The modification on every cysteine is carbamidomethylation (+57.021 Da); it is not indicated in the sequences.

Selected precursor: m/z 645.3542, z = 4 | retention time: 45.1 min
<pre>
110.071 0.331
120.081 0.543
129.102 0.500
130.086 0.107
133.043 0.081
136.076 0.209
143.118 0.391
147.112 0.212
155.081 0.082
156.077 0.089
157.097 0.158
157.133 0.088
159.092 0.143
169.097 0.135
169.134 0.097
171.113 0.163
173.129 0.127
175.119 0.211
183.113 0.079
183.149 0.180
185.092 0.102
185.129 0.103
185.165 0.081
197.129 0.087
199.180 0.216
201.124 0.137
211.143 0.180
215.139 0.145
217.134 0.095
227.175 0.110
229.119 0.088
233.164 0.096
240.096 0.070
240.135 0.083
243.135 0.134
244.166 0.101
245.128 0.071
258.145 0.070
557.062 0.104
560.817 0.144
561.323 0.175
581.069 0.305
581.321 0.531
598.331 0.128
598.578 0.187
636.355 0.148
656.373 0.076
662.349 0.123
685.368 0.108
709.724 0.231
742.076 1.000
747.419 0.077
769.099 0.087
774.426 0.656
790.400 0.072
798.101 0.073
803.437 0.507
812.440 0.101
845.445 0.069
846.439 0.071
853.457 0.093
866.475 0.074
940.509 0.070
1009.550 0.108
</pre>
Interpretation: GLSPPGWTGRSLLRPWGSAAVLGSR - uncertain, 60%; something unlisted - uncertain, 40%
What each peak is:
- y1, 175.119
- y20(3+), 709.724
- y21(3+), 742.076
- y22(3+), 774.426
- y22(4+), 581.069
- y23(3+), 803.437
- b2, 171.113
- b3, 258.145
- y2-NH3, 245.128
- y7-NH3, 656.373
- b3-H2O, 240.135
- a2, 143.118
- imm. W, 159.092
- y22(4+) isotope, 581.321

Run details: The sample: run type: standard. Note that fragmentation was by HCD. Sample: chemically synthesised peptides.